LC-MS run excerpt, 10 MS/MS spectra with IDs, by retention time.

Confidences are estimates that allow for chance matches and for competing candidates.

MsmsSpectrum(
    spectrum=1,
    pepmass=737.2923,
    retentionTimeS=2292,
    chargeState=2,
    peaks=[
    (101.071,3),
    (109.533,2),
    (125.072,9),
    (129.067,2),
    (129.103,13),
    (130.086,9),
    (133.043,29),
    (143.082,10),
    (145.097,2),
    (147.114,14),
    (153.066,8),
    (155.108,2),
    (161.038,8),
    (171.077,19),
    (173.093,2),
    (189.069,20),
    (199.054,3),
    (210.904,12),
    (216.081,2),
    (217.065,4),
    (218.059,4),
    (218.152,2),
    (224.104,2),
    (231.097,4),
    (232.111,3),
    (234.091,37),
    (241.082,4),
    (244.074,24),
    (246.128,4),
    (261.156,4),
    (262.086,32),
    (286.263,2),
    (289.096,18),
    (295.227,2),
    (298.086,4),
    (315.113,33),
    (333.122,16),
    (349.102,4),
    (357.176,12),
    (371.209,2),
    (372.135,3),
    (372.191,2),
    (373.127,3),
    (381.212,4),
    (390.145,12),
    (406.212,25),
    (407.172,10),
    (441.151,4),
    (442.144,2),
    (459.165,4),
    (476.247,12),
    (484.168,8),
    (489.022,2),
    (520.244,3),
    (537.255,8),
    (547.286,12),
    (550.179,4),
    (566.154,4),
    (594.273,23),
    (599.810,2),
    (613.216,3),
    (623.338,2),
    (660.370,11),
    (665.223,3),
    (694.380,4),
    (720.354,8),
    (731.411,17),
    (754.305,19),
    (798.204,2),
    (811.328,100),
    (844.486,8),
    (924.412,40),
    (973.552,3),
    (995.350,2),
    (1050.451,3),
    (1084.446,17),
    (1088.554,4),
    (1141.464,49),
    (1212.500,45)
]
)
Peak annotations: 147.114 is y1 +K | 406.212 is y3 +C(cam)V | 537.255 is y4 +M | 594.273 is y5 +G | 754.305 is y6 +C(cam) | 811.328 is y7 +G | 924.412 is y8 +I | 1084.446 is y9 +C(cam) | 1141.464 is y10 +G | 1212.500 is y11 +A | 262.086 is b2 +C(cam)T | 333.122 is b3 +A | 390.145 is b4 +G | 550.179 is b5 +C(cam) | 129.103 is y1-H2O | 130.086 is y1-NH3 | 244.074 is b2-H2O | 315.113 is b3-H2O | 372.135 is b4-H2O | 133.043 is a1 | 234.091 is a2 | 101.071 is AG-CO internal | 129.067 is AG internal | 145.097 is TA-CO internal | 173.093 is TA internal | 189.069 is GM internal | 218.059 is GC(cam) internal | 289.096 is AGC(cam) internal | 349.102 is C(cam)GM internal
Sequence: C(cam)TAGC(cam)IGC(cam)GMC(cam)VK
Match confidence: confident, 99%
Chemical formula: C55H96N18O19S5
Cleavages seen: 10 of 12
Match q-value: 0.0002
Order not shown by the fragments: C1-T2, C11-V12

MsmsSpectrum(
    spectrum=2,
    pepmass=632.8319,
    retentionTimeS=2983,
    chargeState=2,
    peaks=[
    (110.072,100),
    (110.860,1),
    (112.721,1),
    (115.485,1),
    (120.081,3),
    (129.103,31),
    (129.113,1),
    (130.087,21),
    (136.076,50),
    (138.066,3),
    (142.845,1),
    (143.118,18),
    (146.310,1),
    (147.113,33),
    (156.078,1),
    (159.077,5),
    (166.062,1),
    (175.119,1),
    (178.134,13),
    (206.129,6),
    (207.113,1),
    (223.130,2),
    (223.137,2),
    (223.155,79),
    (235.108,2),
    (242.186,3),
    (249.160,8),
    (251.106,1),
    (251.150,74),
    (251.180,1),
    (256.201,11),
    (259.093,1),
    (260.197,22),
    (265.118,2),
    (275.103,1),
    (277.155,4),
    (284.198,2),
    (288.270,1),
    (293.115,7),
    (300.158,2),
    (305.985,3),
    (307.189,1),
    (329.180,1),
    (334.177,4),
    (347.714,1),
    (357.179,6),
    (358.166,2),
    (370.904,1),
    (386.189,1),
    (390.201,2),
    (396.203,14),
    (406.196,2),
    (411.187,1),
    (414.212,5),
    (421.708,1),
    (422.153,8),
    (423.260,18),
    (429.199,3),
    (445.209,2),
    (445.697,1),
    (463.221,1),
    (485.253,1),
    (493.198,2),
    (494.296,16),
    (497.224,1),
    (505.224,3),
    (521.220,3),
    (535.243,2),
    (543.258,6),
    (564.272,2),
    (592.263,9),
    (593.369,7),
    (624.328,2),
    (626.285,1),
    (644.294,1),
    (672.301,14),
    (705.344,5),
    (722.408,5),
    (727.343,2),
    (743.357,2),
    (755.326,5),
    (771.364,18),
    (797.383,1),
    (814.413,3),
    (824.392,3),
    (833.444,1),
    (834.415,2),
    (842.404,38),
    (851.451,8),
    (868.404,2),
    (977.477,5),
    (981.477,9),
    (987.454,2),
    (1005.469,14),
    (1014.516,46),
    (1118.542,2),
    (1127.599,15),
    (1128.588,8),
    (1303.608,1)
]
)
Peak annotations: 147.113 is y1 +K | 260.197 is y2 +L | 423.260 is y3 +Y | 494.296 is y4 +A | 593.369 is y5 +V | 722.408 is y6 +E | 851.451 is y7 +E | 1014.516 is y8 +Y | 1127.599 is y9 +L | 251.150 is b2 +HL | 414.212 is b3 +Y | 543.258 is b4 +E | 672.301 is b5 +E | 771.364 is b6 +V | 386.189 is b6 2+ | 842.404 is b7 +A | 421.708 is b7 2+ | 1005.469 is b8 +Y | 1118.542 is b9 +L | 129.103 is y1-H2O | 130.087 is y1-NH3 | 242.186 is y2-H2O | 833.444 is y7-H2O | 396.203 is b3-H2O | 824.392 is b7-H2O | 987.454 is b8-H2O | 223.155 is a2 | 814.413 is a7 | 977.477 is a8 | 207.113 is AY-CO internal | 235.108 is AY internal | 249.160 is LY-CO internal | 259.093 is EE internal | 265.118 is YE-CO internal | 275.103 is YE-H2O internal | 277.155 is LY internal | 293.115 is YE internal | 300.158 is EVA internal | 334.177 is VAY internal | 406.196 is LYE internal | 422.153 is YEE internal | 429.199 is EEVA internal | 463.221 is EVAY internal | 535.243 is LYEE internal | 110.072 is imm. H | 136.076 is imm. Y
Sequence: HLYEEVAYLK
Match confidence: confident, 99%
Chemical formula: C60H89N13O17
Cleavages seen: 9 of 9
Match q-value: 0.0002
Order not shown by the fragments: none

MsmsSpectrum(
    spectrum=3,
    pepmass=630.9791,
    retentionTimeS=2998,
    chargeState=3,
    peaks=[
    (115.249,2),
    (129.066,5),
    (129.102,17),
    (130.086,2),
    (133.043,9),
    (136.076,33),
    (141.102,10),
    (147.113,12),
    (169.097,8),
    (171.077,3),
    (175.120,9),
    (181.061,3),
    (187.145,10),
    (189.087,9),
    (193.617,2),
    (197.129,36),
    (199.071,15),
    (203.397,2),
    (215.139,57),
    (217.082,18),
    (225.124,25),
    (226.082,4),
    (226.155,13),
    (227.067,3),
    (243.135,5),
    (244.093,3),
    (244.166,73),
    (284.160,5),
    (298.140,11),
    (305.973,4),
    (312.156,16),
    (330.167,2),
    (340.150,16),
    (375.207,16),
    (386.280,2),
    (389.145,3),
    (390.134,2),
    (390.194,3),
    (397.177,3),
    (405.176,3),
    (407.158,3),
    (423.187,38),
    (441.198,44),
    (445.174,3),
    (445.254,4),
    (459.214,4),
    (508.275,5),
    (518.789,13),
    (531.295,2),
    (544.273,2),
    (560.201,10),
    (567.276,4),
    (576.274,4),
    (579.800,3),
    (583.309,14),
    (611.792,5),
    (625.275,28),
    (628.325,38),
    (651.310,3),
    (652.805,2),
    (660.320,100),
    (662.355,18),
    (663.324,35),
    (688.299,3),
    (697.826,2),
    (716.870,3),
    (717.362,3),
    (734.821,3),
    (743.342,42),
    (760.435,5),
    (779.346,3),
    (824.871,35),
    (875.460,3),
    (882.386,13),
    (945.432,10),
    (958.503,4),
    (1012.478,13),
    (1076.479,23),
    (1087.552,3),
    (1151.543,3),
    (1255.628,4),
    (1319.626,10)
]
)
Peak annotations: 147.113 is y1 +K | 244.166 is y2 +P | 375.207 is y3 +M | 531.295 is y5 +GV | 760.435 is y7 +KT | 875.460 is y8 +D | 1151.543 is y10 +EM(ox) | 576.274 is y10 2+ | 611.792 is y11 2+ +A | 1319.626 is y12 +P | 660.320 is y12 2+ | 716.870 is y13 2+ +L | 243.135 is b2 +EL | 459.214 is b4 +DT | 129.102 is y1-H2O | 130.086 is y1-NH3 | 226.155 is y2-H2O | 958.503 is y9-CH4SO | 544.273 is y10-CH4SO 2+ | 567.276 is y10-H2O 2+ | 1255.628 is y12-CH4SO | 628.325 is y12-CH4SO 2+ | 651.310 is y12-H2O 2+ | 225.124 is b2-H2O | 340.150 is b3-H2O | 441.198 is b4-H2O | 215.139 is a2 | 330.167 is a3 | 298.140 is PAE internal | 445.174 is PAEM(ox) internal | 560.201 is PAEM(ox)D internal | 688.299 is PAEM(ox)DK internal
Sequence: ELDTLPAEM(ox)DKTGVMPK
Match confidence: confident, 99%
Chemical formula: C80H135N19O29S2
Cleavages seen: 11 of 16
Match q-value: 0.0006
Order not shown by the fragments: E1-L2, D3-T4, E8-M9, K11-T12, G13-V14

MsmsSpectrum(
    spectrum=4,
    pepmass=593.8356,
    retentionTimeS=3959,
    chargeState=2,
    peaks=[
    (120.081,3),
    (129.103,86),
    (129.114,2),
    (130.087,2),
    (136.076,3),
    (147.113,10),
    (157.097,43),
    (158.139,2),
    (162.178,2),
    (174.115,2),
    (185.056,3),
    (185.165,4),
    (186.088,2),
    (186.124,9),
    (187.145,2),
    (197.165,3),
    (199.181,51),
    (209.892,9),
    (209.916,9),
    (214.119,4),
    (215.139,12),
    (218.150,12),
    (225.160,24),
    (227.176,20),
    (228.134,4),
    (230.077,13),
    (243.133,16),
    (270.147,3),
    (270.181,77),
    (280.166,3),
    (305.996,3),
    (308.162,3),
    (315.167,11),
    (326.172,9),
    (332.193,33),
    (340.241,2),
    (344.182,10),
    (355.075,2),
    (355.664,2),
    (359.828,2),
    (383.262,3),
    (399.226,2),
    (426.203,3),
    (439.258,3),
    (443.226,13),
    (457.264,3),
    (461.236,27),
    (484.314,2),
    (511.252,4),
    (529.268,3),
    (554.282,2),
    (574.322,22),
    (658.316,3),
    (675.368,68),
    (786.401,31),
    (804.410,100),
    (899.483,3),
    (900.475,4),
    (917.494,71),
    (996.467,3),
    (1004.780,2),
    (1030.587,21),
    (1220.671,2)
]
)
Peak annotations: 147.113 is y1 +K | 218.150 is y2 +A | 332.193 is y3 +N | 461.236 is y4 +E | 574.322 is y5 +L | 675.368 is y6 +T | 804.410 is y7 +E | 917.494 is y8 +L | 1030.587 is y9 +L | 157.097 is b2 +GV | 270.181 is b3 +L | 383.262 is b4 +L | 130.087 is y1-NH3 | 315.167 is y3-NH3 | 443.226 is y4-H2O | 786.401 is y7-H2O | 899.483 is y8-H2O | 900.475 is y8-NH3 | 129.103 is a2 | 186.088 is NA internal | 187.145 is TL-CO internal | 199.181 is LL-CO internal | 215.139 is TL internal | 227.176 is LL internal | 243.133 is LE internal | 326.172 is LET-H2O internal | 344.182 is LET internal | 457.264 is LLET internal
Sequence: GVLLETLENAK
Match confidence: confident, 99%
Chemical formula: C52H91N13O18
Cleavages seen: 9 of 10
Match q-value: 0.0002
Order not shown by the fragments: G1-V2

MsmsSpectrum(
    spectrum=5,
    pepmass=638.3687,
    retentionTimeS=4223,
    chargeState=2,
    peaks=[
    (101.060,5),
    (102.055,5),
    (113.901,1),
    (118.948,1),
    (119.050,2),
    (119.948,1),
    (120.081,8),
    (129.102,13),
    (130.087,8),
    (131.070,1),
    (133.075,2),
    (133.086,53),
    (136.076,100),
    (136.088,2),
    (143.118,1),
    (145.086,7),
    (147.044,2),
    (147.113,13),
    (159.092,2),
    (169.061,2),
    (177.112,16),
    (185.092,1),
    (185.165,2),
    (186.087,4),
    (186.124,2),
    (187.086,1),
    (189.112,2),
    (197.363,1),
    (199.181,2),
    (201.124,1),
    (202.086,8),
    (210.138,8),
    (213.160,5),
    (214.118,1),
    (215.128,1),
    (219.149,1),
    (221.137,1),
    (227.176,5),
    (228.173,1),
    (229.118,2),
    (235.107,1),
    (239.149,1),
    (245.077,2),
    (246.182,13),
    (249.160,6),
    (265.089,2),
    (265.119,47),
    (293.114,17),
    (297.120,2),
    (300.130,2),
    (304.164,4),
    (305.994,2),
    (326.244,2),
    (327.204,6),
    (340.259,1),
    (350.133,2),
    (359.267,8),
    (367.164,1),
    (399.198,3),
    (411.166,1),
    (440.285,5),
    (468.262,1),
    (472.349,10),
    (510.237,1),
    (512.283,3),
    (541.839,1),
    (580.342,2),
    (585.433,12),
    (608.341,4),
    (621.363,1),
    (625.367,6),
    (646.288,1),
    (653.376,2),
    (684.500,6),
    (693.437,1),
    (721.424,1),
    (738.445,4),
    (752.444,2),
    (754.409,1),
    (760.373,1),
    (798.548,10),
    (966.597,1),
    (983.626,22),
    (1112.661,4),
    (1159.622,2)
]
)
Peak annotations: 147.113 is y1 +K | 246.182 is y2 +V | 359.267 is y3 +I | 472.349 is y4 +L | 585.433 is y5 +L | 684.500 is y6 +V | 798.548 is y7 +N | 983.626 is y9 +GQ | 1112.661 is y10 +E | 293.114 is b2 +YE | 350.133 is b3 +G | 129.102 is y1-H2O | 130.087 is y1-NH3 | 228.173 is y2-H2O | 966.597 is y9-NH3 | 265.119 is a2 | 185.165 is VL-CO internal | 186.087 is GQ internal | 186.124 is NV-CO internal | 199.181 is LL-CO internal | 213.160 is VL internal | 214.118 is NV internal | 227.176 is LL internal | 300.130 is GQN internal | 326.244 is VLL internal | 327.204 is NVL internal | 340.259 is LLI internal | 399.198 is GQNV internal | 440.285 is NVLL internal | 102.055 is imm. E | 136.076 is imm. Y
Sequence: YEGQNVLLIVK
Match confidence: confident, 99%
Chemical formula: C59H98N14O17
Cleavages seen: 10 of 10
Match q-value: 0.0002
Order not shown by the fragments: none

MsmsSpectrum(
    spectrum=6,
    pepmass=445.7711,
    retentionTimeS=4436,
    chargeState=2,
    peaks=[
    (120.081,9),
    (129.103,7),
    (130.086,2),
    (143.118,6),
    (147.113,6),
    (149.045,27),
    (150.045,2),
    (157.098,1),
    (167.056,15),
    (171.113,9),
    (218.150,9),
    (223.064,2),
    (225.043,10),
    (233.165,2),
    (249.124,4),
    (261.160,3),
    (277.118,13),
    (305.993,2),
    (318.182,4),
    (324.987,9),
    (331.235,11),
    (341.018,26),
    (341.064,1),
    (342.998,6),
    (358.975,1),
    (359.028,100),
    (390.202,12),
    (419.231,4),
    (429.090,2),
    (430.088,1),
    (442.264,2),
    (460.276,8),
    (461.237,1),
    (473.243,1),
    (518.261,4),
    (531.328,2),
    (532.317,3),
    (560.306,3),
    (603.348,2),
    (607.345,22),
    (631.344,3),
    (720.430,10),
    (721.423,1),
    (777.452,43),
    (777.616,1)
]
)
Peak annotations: 147.113 is y1 +K | 218.150 is y2 +A | 331.235 is y3 +L | 460.276 is y4 +E | 607.345 is y5 +F | 720.430 is y6 +I | 777.452 is y7 +G | 171.113 is b2 +IG | 560.306 is b5 +IFE | 129.103 is y1-H2O | 130.086 is y1-NH3 | 442.264 is y4-H2O | 143.118 is a2 | 532.317 is a5 | 318.182 is GIF internal | 390.202 is IFE internal | 461.237 is FELA internal | 120.081 is imm. F
Sequence: IGIFELAK
Match confidence: confident, 99%
Chemical formula: C43H71N9O11
Cleavages seen: 7 of 7
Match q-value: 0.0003
Order not shown by the fragments: none

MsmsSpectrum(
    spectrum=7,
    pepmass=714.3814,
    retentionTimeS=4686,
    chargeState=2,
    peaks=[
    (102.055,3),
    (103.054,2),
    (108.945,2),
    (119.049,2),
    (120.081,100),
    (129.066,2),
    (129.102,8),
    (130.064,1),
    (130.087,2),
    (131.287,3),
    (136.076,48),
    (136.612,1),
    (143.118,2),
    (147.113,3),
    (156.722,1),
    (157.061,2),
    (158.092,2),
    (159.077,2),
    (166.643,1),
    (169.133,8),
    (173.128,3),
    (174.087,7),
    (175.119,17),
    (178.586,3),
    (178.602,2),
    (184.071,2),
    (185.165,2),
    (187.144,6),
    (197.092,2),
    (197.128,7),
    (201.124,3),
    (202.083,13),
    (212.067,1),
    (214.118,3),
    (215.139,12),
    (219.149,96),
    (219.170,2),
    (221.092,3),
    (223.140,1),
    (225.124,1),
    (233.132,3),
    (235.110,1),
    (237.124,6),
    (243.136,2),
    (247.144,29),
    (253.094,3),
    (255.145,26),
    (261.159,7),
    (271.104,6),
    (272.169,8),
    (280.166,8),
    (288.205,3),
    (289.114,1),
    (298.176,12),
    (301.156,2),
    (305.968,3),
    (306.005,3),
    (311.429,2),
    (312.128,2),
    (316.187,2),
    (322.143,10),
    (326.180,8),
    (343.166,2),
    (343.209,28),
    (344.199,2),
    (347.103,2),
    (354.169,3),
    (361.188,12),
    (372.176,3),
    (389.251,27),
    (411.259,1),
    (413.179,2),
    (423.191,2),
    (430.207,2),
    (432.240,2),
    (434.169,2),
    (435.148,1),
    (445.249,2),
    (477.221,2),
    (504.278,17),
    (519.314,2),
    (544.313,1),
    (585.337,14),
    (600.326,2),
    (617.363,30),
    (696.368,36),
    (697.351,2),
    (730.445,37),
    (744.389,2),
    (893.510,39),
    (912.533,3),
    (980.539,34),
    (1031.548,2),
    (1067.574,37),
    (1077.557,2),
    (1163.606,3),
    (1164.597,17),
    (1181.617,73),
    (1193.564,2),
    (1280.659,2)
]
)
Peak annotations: 175.119 is y1 +R | 288.205 is y2 +L | 389.251 is y3 +T | 504.278 is y4 +D | 617.363 is y5 +I | 730.445 is y6 +I | 893.510 is y7 +Y | 980.539 is y8 +S | 1067.574 is y9 +S | 1181.617 is y10 +N | 247.144 is b2 +FV | 361.188 is b3 +N | 158.092 is y1-NH3 | 1163.606 is y10-H2O | 1164.597 is y10-NH3 | 430.207 is b4-H2O | 219.149 is a2 | 174.087 is NS-CO internal | 184.071 is NS-H2O internal | 187.144 is TL-CO internal | 197.128 is TL-H2O internal | 202.083 is NS internal | 214.118 is VN internal | 215.139 is TL internal | 271.104 is NSS-H2O internal | 289.114 is NSS internal | 120.081 is imm. F | 136.076 is imm. Y
Sequence: FVNSSYIIDTLR
Match confidence: confident, 99%
Chemical formula: C65H102N16O20
Cleavages seen: 10 of 11
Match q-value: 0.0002
Order not shown by the fragments: F1-V2

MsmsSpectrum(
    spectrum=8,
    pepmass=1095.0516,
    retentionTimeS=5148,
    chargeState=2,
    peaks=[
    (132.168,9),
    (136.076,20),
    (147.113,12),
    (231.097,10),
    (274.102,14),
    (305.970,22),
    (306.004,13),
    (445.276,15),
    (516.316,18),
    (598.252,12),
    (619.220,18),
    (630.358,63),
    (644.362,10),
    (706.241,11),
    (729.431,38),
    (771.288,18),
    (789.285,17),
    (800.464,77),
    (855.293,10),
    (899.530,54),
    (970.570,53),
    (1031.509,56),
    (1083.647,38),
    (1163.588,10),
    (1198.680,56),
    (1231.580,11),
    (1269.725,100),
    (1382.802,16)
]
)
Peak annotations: 147.113 is y1 +K | 445.276 is y4 +GQI | 516.316 is y5 +A | 630.358 is y6 +N | 729.431 is y7 +V | 800.464 is y8 +A | 899.530 is y9 +V | 970.570 is y10 +A | 1083.647 is y11 +L | 1198.680 is y12 +D | 1269.725 is y13 +A | 1382.802 is y14 +I | 274.102 is b3 +SGE | 619.220 is b6 +TED | 789.285 is b8-H2O | 231.097 is ET internal
Sequence: SGETEDSTIADLAVAVNAGQIK
Match confidence: confident, 99%
Chemical formula: C91H153N25O37
Cleavages seen: 14 of 21
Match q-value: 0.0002
Order not shown by the fragments: S1-E3, T4-D6, S7-T8, G19-I21

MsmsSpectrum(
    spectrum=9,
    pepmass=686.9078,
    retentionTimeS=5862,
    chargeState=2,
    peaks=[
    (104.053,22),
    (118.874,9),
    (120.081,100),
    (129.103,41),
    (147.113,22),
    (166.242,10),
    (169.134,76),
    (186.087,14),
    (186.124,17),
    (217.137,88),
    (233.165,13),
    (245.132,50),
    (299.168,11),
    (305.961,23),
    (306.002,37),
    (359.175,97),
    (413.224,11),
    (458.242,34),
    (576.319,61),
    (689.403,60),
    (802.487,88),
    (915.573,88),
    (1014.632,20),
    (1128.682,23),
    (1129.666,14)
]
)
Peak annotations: 147.113 is y1 +K | 576.319 is y5 | 689.403 is y6 +L | 802.487 is y7 +L | 915.573 is y8 +I | 1014.632 is y9 +V | 1128.682 is y10 +N | 245.132 is b2 +IM | 359.175 is b3 +N | 458.242 is b4 +V | 129.103 is y1-H2O | 217.137 is a2 | 104.053 is imm. M
Sequence: IMNVILLGC(cam)LVK
Match confidence: confident, 99%
Chemical formula: C62H113N15O15S2
Cleavages seen: 7 of 11
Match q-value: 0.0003
Order not shown by the fragments: I1-M2, G8-V11

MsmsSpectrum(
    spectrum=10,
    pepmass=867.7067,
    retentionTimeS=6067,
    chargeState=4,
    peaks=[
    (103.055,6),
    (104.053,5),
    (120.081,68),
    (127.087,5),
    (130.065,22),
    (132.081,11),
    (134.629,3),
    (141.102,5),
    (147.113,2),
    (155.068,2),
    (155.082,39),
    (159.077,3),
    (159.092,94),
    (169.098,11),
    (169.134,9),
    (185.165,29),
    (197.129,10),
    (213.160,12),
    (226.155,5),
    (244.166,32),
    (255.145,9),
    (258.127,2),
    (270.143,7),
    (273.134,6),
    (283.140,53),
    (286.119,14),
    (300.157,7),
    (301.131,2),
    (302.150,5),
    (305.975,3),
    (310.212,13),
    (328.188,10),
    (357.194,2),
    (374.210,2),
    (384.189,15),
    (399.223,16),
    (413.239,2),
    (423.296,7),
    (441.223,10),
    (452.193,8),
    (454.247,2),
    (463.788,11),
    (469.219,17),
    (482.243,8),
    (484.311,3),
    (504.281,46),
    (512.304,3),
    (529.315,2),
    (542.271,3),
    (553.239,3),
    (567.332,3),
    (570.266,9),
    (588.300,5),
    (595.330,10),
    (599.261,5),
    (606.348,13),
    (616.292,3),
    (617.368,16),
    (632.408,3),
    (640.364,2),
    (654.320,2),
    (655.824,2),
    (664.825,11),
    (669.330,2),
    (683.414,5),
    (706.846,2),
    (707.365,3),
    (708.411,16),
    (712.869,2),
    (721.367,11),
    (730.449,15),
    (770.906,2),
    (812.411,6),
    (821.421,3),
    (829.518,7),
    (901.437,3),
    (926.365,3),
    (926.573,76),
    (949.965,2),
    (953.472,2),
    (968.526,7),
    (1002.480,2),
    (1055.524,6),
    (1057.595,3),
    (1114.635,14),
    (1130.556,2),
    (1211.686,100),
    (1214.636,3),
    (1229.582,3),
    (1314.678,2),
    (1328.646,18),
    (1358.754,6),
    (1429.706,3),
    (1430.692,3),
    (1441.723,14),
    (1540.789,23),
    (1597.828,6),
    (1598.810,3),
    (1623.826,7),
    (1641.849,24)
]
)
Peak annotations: 147.113 is y1 +K | 244.166 is y2 +P | 504.281 is y4 +PY | 617.368 is y5 +L | 730.449 is y6 +I | 829.518 is y7 +V | 926.573 is y8 +P | 463.788 is y8 2+ | 529.315 is y9 2+ +M | 1114.635 is y10 +G | 1211.686 is y11 +P | 606.348 is y11 2+ | 1358.754 is y12 +F | 213.160 is b2 +IV | 328.188 is b3 +D | 399.223 is b4 +A | 512.304 is b5 +L | 640.364 is b6 +Q | 1328.646 is b12 | 664.825 is b12 2+ | 1441.723 is b13 +I | 721.367 is b13 2+ | 1540.789 is b14 +V | 770.906 is b14 2+ | 1641.849 is b15 +T | 821.421 is b15 2+ | 1055.524 is b19 2+ | 226.155 is y2-H2O | 655.824 is b12-H2O 2+ | 1623.826 is b15-H2O | 812.411 is b15-H2O 2+ | 185.165 is a2 | 484.311 is a5 | 127.087 is PG-CO internal | 141.102 is PA-CO internal | 155.082 is PG internal | 169.098 is PA internal | 169.134 is PV-CO internal | 197.129 is PV internal | 270.143 is TPA internal | 273.134 is NW-CO internal | 283.140 is PAN internal | 300.157 is DAL internal | 301.131 is NW internal | 302.150 is FPG internal | 310.212 is PVI internal | 374.210 is LPY internal | 384.189 is TPAN internal | 423.296 is PVIL internal | 469.219 is PANW internal | 482.243 is PGMPV internal | 595.330 is PGMPVI internal | 616.292 is PANWF internal | 683.414 is PVILPY internal | 104.053 is imm. M | 120.081 is imm. F | 159.092 is imm. W
Sequence: IVDALQTSDRDNIVTPANWFPGMPVILPYPK
Match confidence: confident, 99%
Chemical formula: C160H247N39O45S
Cleavages seen: 20 of 30
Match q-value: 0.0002
Order not shown by the fragments: I1-V2, T7-N12, P16-W19, P28-Y29

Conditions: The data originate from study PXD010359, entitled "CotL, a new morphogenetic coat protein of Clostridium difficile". Organism: Clostridioides difficile 630. The sample: strain: 630; material: spores; extract: total spore proteins, urea 8 M. The protein sample was treated with trypsin for digestion. The measurements used Q Exactive HF as the mass spectrometer and HCD for fragmentation.